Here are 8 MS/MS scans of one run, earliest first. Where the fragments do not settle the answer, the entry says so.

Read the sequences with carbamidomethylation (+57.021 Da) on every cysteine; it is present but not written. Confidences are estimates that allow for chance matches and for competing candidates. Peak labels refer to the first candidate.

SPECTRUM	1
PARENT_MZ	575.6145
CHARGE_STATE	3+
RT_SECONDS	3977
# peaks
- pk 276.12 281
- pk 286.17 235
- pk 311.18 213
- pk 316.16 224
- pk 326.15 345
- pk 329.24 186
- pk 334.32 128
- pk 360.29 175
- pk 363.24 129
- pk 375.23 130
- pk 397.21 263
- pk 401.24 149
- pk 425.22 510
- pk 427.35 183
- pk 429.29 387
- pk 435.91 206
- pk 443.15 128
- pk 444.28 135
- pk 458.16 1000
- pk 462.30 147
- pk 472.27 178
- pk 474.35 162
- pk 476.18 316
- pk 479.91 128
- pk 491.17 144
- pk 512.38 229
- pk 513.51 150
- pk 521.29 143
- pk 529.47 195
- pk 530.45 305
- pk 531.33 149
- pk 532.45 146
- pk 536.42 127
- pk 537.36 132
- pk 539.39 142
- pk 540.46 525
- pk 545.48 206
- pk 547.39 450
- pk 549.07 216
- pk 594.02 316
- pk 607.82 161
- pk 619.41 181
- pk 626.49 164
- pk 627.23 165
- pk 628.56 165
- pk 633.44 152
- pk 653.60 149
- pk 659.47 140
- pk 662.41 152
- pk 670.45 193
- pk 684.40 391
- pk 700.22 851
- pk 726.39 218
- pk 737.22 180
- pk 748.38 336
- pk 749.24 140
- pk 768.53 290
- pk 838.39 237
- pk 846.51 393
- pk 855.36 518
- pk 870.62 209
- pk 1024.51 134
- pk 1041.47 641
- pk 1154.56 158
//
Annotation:
360.29 y3 +NVK
474.35 y4 +N
684.40 y6 +IP
870.62 y7 +W
435.91 y7++
748.38 y12++
627.23 b5
726.39 b6 +V
855.36 b7 +E
1041.47 b8 +W
521.29 b8++
1154.56 b9 +I
626.49 b10++ +P
512.38 b8-H2O++
Proposed sequence: (+27.99)-NSSYFVEWIPNNVK - 75% / NS(+27.99)SYFVEWIPNNVK - 10%
The site of the modification is ambiguous.
Observed mass: 1723.822 Da

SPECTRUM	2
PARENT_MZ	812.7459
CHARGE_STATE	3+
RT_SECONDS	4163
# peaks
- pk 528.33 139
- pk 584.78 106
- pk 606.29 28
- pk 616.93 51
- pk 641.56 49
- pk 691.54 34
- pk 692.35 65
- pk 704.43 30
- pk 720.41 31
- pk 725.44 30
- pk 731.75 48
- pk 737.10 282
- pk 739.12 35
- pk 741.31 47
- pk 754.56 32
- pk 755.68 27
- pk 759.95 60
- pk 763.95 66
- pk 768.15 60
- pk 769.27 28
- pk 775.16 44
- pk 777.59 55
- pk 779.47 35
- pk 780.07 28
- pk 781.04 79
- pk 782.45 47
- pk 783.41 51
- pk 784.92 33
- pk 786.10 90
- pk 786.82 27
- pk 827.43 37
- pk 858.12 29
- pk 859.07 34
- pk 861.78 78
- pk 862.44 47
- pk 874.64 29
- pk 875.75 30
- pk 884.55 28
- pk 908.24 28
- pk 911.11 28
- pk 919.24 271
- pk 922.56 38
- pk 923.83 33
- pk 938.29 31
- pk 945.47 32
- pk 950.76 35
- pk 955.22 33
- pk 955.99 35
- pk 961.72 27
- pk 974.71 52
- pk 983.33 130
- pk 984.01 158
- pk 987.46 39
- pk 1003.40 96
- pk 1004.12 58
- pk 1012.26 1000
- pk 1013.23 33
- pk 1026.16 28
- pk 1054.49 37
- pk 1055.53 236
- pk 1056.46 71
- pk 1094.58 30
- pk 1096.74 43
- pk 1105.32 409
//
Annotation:
720.41 y6
1055.53 y9 +PTH
528.33 y9++
584.78 y10++ +I
919.24 y16++
984.01 y17++ +E
1012.26 y18++ +G
1105.32 y19++ +W
737.10 y19+++
827.43 b7
1054.49 b9 +QV
1003.40 y18-H2O++ or y18-NH3++
1056.46 y9 13C
Proposed sequence: (+27.99)-AQWGENLQVTLIPTHDTEVTR - 80%
Observed mass: 2435.216 Da

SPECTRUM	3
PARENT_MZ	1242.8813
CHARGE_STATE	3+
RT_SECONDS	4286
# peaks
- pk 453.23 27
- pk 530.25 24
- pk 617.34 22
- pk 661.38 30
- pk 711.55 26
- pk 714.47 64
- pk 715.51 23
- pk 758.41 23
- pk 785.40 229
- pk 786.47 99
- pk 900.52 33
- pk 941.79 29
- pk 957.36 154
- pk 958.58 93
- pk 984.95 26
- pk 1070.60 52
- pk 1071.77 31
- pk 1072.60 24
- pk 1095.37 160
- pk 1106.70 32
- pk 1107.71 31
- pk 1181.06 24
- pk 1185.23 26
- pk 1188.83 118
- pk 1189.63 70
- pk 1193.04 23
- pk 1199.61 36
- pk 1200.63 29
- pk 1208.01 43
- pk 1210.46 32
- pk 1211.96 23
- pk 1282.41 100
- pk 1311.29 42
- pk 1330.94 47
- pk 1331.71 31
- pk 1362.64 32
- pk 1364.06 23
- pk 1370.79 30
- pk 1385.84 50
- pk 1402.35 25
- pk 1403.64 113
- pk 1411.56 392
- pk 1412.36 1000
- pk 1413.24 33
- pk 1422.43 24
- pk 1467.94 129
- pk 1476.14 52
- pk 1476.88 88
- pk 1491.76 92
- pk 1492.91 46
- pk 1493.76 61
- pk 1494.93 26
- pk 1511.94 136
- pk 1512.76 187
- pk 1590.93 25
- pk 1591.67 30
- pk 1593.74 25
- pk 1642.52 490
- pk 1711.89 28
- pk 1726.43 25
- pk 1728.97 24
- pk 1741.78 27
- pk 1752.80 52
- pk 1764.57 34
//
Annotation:
617.34 y5
714.47 y6 +P
785.40 y7 +A
900.52 y8 +D
957.36 y9 +G
1070.60 y10 +I
1199.61 y11 +E
1491.76 y13 +YE
1590.93 y14 +V
1188.83 y21++
1411.56 y25++
1476.14 y26++ +E
1511.94 y27++ +A
1741.78 b16
1385.84 b24++
1467.94 y26-NH3++
715.51 y6 13C
786.47 y7 13C
1071.77 y10 13C
1200.63 y11 13C
1492.91 y13 13C
Proposed sequence: AEDEPYAEPYADYGGLQ(+0.98)EHVYEEIGDAPELEAR - 90%
Chemical formula: C164H232N38O62
Mass error: +1.4 ppm
Observed mass: 3725.622 Da

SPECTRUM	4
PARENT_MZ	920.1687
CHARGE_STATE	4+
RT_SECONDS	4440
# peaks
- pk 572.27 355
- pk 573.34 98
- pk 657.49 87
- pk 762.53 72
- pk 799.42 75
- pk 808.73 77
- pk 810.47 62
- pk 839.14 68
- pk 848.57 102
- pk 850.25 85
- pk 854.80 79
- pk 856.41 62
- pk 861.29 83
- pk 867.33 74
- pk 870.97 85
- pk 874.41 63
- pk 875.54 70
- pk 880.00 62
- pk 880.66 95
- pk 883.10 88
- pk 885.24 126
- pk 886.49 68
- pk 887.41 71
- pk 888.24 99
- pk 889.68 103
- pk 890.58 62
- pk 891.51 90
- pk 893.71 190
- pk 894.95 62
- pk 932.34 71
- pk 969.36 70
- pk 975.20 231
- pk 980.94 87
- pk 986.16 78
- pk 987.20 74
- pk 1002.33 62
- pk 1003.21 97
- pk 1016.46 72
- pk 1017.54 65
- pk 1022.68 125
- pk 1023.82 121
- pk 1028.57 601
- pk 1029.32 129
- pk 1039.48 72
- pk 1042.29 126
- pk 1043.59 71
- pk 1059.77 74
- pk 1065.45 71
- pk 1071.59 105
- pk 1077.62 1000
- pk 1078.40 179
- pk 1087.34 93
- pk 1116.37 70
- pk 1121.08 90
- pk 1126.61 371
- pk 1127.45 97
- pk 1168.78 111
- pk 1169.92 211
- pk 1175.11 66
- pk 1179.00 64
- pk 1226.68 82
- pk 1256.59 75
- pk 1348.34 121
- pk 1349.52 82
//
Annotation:
572.27 y4
799.42 y6 +QV
1042.29 y8 +NE
657.49 y11++ +TGL
1028.57 y25+++
885.24 b7
1126.61 b18++
867.33 b7-H2O
1077.62 y18-H2O++ or y26+++
573.34 y4 13C
Proposed sequence: GN(+0.98)EFFCEVDEDYIQDKFNLTGLNEQVPHYR - 50% / GNEFFCEVDEDYIQDKFN(+0.98)LTGLNEQVPHYR - 20% / GNEFFCEVDEDYIQ(+0.98)DKFNLTGLNEQVPHYR - 15%
The site of the modification is ambiguous.
Observed mass: 3676.646 Da

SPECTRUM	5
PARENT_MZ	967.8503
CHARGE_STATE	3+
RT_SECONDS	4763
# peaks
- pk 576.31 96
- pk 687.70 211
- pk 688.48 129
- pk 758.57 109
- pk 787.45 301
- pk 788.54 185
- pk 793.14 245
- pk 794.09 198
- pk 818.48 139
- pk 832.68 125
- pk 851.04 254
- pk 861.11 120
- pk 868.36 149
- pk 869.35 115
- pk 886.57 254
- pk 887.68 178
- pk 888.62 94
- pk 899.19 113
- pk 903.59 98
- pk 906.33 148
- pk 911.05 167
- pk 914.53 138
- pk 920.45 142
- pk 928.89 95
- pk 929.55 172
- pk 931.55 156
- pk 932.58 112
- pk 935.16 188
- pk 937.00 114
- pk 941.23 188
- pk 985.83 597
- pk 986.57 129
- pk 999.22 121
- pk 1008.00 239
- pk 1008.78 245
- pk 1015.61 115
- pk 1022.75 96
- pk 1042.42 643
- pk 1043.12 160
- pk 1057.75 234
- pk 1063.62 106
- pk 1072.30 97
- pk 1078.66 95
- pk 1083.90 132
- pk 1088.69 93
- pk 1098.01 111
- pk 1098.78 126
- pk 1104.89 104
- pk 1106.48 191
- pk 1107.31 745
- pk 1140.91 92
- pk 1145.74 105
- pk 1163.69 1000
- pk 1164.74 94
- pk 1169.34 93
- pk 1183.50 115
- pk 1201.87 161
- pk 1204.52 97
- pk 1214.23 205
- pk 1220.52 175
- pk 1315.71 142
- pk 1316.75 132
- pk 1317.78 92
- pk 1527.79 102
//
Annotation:
928.89 y15++
985.83 y16++ +N
1042.42 y17++ +L
1163.69 y19++ +LE
1220.52 y20++ +L
868.36 y21+++ +Y
576.31 b5
818.48 b7 +LE
931.55 b8 +L
793.14 b14-H2O++
758.57 y12++ or b13++
1107.31 y18++ or b19++
932.58 b8 13C
Proposed sequence: AVEYLLELNN(+0.98)IIESQQQLLETQRR - 20% / AVEYLLELNNIIESQQQLLETQ(+0.98)RR - 15% / AVEYLLELNNIIESQQQ(+0.98)LLETQRR - 15% / AVEYLLELN(+0.98)NIIESQQQLLETQRR - 10%
The site of the modification is ambiguous.
Observed mass: 2900.529 Da

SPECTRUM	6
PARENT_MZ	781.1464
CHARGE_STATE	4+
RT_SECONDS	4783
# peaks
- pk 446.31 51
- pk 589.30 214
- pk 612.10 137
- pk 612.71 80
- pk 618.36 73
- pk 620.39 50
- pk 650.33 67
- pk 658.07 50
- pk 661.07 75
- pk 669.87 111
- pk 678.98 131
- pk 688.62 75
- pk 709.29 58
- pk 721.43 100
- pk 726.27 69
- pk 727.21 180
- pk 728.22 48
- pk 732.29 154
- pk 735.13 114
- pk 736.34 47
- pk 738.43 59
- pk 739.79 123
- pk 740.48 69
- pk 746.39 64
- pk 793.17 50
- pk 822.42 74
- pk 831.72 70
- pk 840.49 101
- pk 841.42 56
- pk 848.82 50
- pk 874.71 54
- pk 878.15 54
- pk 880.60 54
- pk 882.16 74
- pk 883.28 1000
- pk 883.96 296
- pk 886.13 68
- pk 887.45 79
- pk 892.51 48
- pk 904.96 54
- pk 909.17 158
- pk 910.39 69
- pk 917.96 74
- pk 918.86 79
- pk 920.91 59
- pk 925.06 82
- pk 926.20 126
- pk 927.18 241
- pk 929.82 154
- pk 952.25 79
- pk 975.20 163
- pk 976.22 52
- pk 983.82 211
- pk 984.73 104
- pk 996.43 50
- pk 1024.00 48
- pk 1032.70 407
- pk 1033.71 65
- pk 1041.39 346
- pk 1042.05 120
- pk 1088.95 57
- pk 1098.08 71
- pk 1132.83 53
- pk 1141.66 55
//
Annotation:
620.39 y5
735.13 y6 +D
721.43 y12++
883.28 y15++ +PLL
589.30 y15+++
983.82 y17++ +NS
1041.39 y18++ +D
732.29 y19+++ +L
612.10 b5
927.18 b8 +DLS
678.98 b12++
840.49 b15++ +PLL
909.17 b8-H2O
727.21 b6 or b13++
Proposed sequence: M(+15.99)TTDFDLSLDNSPLLQSIHQLDFVQVK picked at isotope +1 - 75% / M(+15.99)TTDFDLSLDN(+0.98)SPLLQSIHQLDFVQVK - 25%
The 1 Da shift has two readings: isotope or deamidation.
Observed mass: 3120.556 Da (M+1 peak)

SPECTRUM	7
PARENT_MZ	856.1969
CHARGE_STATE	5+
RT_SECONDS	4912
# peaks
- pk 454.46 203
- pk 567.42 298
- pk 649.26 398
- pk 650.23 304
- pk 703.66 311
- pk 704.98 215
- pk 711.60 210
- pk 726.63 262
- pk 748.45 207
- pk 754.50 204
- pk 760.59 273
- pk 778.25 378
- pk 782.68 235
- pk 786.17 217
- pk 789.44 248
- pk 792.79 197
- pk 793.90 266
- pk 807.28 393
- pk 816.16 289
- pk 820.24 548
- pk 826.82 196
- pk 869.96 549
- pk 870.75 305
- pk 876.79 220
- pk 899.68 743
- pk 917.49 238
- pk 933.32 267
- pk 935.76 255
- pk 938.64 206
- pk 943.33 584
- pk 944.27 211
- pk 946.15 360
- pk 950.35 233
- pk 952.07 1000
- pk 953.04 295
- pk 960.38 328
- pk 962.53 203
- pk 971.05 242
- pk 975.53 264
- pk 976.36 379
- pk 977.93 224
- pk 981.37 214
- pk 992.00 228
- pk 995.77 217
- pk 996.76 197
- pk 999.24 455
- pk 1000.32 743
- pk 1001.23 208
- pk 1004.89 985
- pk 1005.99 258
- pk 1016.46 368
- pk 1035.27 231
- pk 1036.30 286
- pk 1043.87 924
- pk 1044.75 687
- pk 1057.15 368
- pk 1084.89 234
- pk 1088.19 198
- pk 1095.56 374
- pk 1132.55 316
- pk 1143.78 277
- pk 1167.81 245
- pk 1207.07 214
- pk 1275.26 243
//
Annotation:
567.42 y10++
869.96 y15++
1275.26 y22++
899.68 y23+++ +F
1004.89 y27+++
1057.15 y29+++ +GV
649.26 b6
778.25 b7 +E
995.77 b19++
Proposed sequence: FVEDSAESEDGVSASAFDFTVSNFVDN(+0.98)LYGYPEGKDVLR - 50% / FVEDSAESEDGVSASAFDFTVSNFVDNLYGYPEGKDVLR picked at isotope +1 - 25%
The 1 Da shift has two readings: isotope or deamidation.
Observed mass: 4275.948 Da

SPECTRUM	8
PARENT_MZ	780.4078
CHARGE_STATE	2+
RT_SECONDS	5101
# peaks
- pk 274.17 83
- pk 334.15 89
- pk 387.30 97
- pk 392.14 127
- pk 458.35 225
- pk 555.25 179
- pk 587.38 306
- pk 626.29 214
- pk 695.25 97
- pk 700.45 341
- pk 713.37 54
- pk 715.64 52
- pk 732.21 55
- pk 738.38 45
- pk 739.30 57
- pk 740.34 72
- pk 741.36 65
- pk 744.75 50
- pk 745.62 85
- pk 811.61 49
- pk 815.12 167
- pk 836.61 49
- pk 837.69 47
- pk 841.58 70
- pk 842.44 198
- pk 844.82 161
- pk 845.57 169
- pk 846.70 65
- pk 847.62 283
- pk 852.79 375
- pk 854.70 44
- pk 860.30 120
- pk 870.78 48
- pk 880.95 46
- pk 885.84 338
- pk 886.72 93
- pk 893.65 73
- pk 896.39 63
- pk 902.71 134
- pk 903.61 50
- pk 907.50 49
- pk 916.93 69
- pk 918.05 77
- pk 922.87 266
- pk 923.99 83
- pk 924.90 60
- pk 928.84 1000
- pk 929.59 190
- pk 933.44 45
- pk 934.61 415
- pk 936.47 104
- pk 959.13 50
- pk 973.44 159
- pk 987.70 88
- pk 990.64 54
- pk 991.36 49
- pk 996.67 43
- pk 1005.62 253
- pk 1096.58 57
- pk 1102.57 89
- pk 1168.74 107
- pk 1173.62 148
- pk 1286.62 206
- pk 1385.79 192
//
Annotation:
274.17 y2 +VR
387.30 y3 +L
458.35 y4 +A
587.38 y5 +E
700.45 y6 +L
847.62 y7 +F
934.61 y8 +S
1005.62 y9 +A
1168.74 y10 +Y
392.14 b3 +(+27.99)-SLY
555.25 b4 +Y
626.29 b5 +A
713.37 b6 +S
860.30 b7 +F
973.44 b8 +L
1102.57 b9 +E
1173.62 b10 +A
1286.62 b11 +L
1385.79 b12 +V
695.25 b6-H2O
842.44 b7-H2O
Proposed sequence: (+27.99)-SLYYASFLEALVR - 85%
Chemical formula: C74H110N16O21
Mass error: -1.3 ppm
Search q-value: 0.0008
Observed mass: 1558.801 Da

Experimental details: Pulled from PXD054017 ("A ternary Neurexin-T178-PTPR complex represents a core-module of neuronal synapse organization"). Species in the dataset: Mus musculus and Rattus norvegicus. The sample: material: brain membrane fraction; treatment: affinity purification with anti-GBRG2; method: Orbitrap Elite, CID top10. The enzyme used for digestion was trypsin. MS2 resolution: low (0.5 m/z tolerance).